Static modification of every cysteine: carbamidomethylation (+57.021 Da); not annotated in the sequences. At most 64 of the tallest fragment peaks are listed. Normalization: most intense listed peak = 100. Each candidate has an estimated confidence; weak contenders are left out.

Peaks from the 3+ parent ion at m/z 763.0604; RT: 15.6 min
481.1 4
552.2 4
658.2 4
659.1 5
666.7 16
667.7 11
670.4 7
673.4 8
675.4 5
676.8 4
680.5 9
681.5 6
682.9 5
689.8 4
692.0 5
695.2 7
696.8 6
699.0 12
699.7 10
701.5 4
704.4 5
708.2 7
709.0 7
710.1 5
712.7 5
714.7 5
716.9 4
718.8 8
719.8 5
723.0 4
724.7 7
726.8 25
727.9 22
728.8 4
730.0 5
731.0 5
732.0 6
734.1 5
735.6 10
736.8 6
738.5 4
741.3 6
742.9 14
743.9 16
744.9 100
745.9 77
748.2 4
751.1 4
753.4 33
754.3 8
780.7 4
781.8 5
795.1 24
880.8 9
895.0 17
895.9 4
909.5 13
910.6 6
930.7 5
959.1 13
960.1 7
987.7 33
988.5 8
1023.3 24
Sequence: GGGAAGGAAEPRPSGGKPAAAAGGAAPR
Posterior probability: 0.90
Matched intensity: 20%; Bonds covered: 8 of 27; Protein match: Translation initiation factor eIF2B subunit delta (CHLRE_12g558650v5, A0A2K3D5N4); Protein positions: 248-275; Organism: Chlamydomonas reinhardtii
Assigned peaks:
670.4,y8
795.1,y18++
880.8,b22++
895.0,y20++
909.5,y11
910.6,y11 isotope
959.1,y22++
987.7,y23++
1023.3,y24++

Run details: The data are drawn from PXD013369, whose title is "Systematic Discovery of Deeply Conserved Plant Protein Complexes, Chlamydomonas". Sample organism: Chlamydomonas reinhardtii. Experimental condition: run type: fraction series; material: whole cells; fraction: 50. Digested with trypsin. Dissociation method: CID. Low-resolution MS/MS; allow 0.5 m/z on fragment masses.